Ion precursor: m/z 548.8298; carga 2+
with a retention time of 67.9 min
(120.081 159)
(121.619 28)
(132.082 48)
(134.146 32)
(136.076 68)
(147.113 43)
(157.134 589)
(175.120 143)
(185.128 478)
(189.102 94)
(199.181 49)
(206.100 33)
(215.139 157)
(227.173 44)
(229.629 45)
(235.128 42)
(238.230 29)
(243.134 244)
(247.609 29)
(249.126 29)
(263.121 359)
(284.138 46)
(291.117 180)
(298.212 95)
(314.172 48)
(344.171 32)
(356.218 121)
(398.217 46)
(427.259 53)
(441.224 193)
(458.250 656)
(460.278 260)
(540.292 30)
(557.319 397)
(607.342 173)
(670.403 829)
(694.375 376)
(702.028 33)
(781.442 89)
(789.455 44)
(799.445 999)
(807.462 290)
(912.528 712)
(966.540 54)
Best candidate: ALLELVPWR
Confidence: confident, 99%
Monoisotopic mass: 1095.6441 Da | Error: +0.9 ppm | Matched intensity: 70%
Fragment ions: y6 = 799.445, y5 = 670.403, y7 = 912.528, y3 = 458.250, a2 = 157.134, b2 = 185.128, y4 = 557.319, int LE = 243.134, y3-NH3 = 441.224, int LE-CO = 215.139, y1 = 175.120, int LLE = 356.218, b3 = 298.212, y6-H2O = 781.442, b4 = 427.259, int LL-CO = 199.181, int PW = 284.138, int LL = 227.173, y2-NH3 = 344.171, y4-NH3 = 540.292

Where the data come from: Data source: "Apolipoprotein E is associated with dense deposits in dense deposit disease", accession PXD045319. Species sampled: Homo sapiens. Conditions of this sample: material: laser-microdissected glomeruli (FFPE kidney biopsy). Digest: trypsin.